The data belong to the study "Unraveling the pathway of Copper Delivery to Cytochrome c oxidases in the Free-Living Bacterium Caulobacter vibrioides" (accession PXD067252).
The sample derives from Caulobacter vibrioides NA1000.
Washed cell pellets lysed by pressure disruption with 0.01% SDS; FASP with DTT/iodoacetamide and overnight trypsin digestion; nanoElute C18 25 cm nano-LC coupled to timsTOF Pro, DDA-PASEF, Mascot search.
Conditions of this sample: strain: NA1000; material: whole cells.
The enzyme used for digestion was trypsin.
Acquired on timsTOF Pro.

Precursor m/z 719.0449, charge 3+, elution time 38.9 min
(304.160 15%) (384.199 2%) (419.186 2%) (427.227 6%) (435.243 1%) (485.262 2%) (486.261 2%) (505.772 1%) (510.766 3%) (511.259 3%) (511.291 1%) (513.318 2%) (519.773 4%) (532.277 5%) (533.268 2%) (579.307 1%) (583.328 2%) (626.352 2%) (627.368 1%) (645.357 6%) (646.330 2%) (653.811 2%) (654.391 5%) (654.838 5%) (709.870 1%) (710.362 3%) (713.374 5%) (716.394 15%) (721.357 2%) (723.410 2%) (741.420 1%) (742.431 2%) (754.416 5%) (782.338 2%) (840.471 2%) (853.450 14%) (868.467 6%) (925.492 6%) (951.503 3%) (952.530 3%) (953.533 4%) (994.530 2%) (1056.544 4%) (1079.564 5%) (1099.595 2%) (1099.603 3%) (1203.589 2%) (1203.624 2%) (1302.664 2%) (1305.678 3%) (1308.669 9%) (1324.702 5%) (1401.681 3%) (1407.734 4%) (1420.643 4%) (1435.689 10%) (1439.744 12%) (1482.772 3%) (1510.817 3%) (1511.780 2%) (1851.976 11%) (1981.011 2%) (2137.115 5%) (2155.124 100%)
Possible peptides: {"RLLENGANTSFVHALLDER": "confident, 99%"}
Molecular formula: C93H151N29O30 | Calculated mass: 2154.1182 Da | Precursor mass error: -2.5 ppm | Intensity explained: 66% | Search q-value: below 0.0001 | From protein: Bifunctional protein PutA (putA, A0A0H3C5Q1) | Neutral mass: 2154.113 Da
Peak annotations: prec (2155.124), y6 (716.394), y2 (304.160), y7 (853.450), b13 (1439.744), b17 (1851.976), y7^2 (427.227), b8 (868.467), y5 (645.357), b7 (754.416), prec-NH3^3 (713.374), y4 (532.277), b10-H2O^2 (519.773), b10 (1056.544), y8 (952.530), b9-H2O (951.503), a8 (840.471), b12 (1302.664), y9 (1099.595), b9^2 (485.262), y3 (419.186), y14-H2O (1511.780), b11 (1203.624), b18 (1981.011), b5 (626.352)